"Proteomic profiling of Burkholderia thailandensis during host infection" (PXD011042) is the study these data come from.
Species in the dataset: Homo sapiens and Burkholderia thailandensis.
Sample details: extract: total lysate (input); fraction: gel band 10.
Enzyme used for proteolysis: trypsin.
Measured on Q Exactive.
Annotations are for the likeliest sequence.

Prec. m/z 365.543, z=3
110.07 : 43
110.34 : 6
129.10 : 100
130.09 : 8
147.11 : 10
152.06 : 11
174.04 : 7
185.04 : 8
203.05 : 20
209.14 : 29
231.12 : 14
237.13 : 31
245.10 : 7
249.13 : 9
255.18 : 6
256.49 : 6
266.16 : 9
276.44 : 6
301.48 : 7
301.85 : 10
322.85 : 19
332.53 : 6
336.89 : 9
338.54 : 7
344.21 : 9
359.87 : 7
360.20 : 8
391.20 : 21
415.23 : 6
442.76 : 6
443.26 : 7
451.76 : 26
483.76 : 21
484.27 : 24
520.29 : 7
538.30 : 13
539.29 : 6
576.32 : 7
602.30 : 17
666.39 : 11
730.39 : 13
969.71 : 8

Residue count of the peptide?
9 residues in total.

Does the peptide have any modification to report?
Yes. Modification entry: oxidation on M8.

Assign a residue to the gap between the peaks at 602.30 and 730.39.
Difference 128.09, in line with lysine (K) (residue mass 128.09).

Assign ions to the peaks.
147.11 = y(1) +K | 391.20 = y(3) +PM[+15.9949] | 602.30 = y(5) +PN | 730.39 = y(6) +K | 415.23 = y(7)++ +V | 483.76 = y(8)++ +H | 322.85 = y(8)+++ | 266.16 = b(2) +KH | 129.10 = y(1)-H2O | 130.09 = y(1)-NH3 | 538.30 = y(5)-CH4SO | 666.39 = y(6)-CH4SO | 451.76 = y(8)-CH4SO++ | 249.13 = b(2)-NH3 | 344.21 = p-CH4SO+++ | 359.87 = p-NH3+++ | 110.07 = Imm-H | 360.20 = p-NH3+++ 13C | 484.27 = y(8)++ 13C

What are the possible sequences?
KHVKPNPM[+15.9949]K
Assignment confidence: 0.99